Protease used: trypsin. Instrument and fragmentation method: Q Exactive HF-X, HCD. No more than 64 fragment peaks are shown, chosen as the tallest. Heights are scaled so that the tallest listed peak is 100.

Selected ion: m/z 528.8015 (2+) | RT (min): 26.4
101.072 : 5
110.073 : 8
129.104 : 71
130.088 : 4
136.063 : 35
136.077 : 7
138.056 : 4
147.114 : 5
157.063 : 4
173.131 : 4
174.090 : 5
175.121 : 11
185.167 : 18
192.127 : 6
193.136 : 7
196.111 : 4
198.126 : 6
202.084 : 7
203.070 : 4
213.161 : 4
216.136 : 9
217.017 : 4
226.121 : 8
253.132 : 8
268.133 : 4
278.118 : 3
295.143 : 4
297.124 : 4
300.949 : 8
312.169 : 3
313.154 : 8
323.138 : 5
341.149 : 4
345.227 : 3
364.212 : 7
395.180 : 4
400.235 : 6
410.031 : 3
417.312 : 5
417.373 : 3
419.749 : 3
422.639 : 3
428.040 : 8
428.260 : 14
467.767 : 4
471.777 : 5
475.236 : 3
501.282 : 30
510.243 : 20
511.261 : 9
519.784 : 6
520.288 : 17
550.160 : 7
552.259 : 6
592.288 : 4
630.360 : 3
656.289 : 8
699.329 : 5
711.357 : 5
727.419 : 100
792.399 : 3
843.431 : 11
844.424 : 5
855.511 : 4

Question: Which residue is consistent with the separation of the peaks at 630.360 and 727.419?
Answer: A residue mass of 97.053, that of proline (P), matches the observed gap of 97.059.

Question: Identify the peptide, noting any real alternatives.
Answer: NSKPENLVR
Confidence: 99%

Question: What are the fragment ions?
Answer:
174.090 a2+
175.121 y1+
202.084 b2+
312.169 b3-H2O+
313.154 b3-NH3+
323.138 int. PEN-H2O
341.149 int. PEN
364.212 y6++
419.749 y7-NH3++
428.260 y7++
471.777 y8++
520.288 prec-NH3++
630.360 y5+
727.419 y6+
855.511 y7+

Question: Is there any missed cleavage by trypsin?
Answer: No site was missed.

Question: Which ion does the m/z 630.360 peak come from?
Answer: m/z 630.360 is assigned as y5+, that is, the last 5 residues (ENLVR), charge 1+.